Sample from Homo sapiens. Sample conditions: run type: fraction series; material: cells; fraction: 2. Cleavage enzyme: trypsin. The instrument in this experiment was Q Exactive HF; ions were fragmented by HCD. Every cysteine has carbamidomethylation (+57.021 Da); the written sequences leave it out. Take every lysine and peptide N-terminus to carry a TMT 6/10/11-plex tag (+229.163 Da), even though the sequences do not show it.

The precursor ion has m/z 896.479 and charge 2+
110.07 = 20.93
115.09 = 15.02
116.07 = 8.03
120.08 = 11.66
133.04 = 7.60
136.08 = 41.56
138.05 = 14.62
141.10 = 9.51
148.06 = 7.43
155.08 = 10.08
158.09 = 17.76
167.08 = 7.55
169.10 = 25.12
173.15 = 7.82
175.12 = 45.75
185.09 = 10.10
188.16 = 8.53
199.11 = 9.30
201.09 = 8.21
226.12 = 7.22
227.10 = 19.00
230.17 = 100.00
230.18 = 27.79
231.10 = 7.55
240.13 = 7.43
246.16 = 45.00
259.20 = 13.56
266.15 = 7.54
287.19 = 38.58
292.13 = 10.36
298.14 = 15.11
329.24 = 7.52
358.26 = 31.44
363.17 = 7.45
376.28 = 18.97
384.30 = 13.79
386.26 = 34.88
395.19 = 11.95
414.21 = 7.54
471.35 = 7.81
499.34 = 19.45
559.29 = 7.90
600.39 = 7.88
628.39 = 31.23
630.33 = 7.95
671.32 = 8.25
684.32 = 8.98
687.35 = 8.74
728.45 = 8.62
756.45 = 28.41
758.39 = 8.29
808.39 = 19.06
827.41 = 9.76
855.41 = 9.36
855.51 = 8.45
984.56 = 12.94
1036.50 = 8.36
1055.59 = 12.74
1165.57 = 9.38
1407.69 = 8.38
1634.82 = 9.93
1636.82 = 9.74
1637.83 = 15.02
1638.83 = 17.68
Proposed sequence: GVLEQVEAYQAEAR
Conf.: secure, 99%
Modifications: only the fixed ones
Chemical formula: C75[13C]4H127N20[15N]O26
Monoisotopic mass: 1790.9366 Da
Backbone bonds with an ion: 10 of 13
Protein match: Lysine-specific demethylase 5C (KDM5C, P41229)
Protein positions: 875-888
Observed mass: 1790.943 Da
Residues whose order the peaks leave open: Y9-E12
Assignments: 136.08 -> immonium Y; 158.09 -> y1-17; 175.12 -> y1; 201.09 -> int EA; 230.17 -> intact tag; 246.16 -> y2; 259.20 -> a1; 287.19 -> b1; 292.13 -> int YQ; 358.26 -> a2; 363.17 -> int AYQ; 386.26 -> b2; 471.35 -> a3; 499.34 -> b3; 600.39 -> a4; 628.39 -> b4; 728.45 -> a5; 756.45 -> b5; 808.39 -> y7; 855.51 -> b6; 984.56 -> b7; 1036.50 -> y9; 1055.59 -> b8